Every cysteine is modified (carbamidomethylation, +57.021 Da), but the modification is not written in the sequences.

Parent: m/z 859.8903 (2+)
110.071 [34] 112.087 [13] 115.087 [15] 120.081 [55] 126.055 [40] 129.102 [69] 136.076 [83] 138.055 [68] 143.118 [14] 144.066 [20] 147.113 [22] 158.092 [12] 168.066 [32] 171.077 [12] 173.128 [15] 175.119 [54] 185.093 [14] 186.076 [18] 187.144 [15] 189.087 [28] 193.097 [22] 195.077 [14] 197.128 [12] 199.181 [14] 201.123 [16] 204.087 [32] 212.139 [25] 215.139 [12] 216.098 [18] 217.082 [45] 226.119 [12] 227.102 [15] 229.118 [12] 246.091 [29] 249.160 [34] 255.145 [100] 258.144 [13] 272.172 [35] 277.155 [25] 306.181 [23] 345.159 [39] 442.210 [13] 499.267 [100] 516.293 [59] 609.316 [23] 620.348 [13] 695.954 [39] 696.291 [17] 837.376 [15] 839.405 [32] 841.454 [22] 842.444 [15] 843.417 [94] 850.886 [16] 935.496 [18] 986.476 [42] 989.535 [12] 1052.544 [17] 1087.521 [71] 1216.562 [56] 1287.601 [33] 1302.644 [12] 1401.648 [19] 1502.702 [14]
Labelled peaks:
175.12	y1 +R
609.32	y4 +WTF
839.41	y6 +TE
986.48	y7 +F
1087.52	y8 +T
1216.56	y9 +E
1287.60	y10 +A
1401.65	y11 +N
1502.70	y12 +T
217.08	b2 +SE
158.09	y1-NH3
189.09	a2
850.89	precursor-H2O²⁺
112.09	immonium R-NH3
120.08	immonium F
Match: SETNAETFTEWTFR - almost certain, 99%
Modifications: none
Chemical formula: C76H107N19O27
Monoisotopic mass: 1717.7584 Da
Intensity explained: 27%
Taxon: Bos taurus
Observed mass: 1717.766 Da

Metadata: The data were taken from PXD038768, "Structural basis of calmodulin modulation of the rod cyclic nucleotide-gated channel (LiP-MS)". The sample analysed here came from Bos taurus. Experimental condition: material: rod outer segment membranes. Protease for the digest: trypsin. Fragmentation was carried out by HCD, with Orbitrap Exploris 480 as the instrument.